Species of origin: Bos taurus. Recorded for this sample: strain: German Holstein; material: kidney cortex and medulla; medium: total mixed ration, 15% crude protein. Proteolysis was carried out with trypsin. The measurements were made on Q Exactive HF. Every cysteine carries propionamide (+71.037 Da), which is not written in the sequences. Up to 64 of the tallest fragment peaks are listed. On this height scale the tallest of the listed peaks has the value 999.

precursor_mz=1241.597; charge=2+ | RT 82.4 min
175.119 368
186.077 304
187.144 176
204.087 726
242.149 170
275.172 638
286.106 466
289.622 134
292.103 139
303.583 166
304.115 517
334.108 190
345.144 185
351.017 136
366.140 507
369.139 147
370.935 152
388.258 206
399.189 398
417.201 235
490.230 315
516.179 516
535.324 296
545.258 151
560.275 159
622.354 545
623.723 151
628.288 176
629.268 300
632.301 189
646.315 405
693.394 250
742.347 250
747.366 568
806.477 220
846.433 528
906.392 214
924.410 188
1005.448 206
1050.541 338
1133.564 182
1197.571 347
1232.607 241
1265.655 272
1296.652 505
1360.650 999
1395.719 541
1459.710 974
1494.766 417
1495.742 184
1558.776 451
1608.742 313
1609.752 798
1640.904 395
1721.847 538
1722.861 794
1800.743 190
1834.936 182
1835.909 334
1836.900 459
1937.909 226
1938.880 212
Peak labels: {"y3 +GAK": 275.172, "y4 +I": 388.258, "y5 +F": 535.324, "y6 +S": 622.354, "y7 +A": 693.394, "y8 +L": 806.477, "y10 +DE": 1050.541, "y11 +M[+15.9949]": 1197.571, "y12 +Y": 1360.650, "y13 +V": 1459.710, "y14 +V": 1558.776, "y15 +Y": 1721.847, "y16 +D": 1836.900, "y17 +T": 1937.909, "b3 +SDT": 304.115, "b4 +I": 417.201, "b5 +Q": 545.258, "b6 +T": 646.315, "b8 +DY": 924.410, "y12-CH4SO": 1296.652, "y13-CH4SO": 1395.719, "b3-H2O": 286.106, "b4-H2O": 399.189, "b6-H2O": 628.288, "b6-NH3": 629.268, "b8-H2O": 906.392, "b9-H2O": 1005.448, "precursor-H2O++": 1232.607, "int IQ": 242.149, "int QTD": 345.144, "y15 isotope": 1722.861}
Putative IDs:
1) SDTIQTDYVVYM[+15.9949]DELASFIGAK	good, 90%
Mods: oxidation on M12; Molecular formula: C110H168N24O39S; Calculated monoisotopic mass: 2481.1621 Da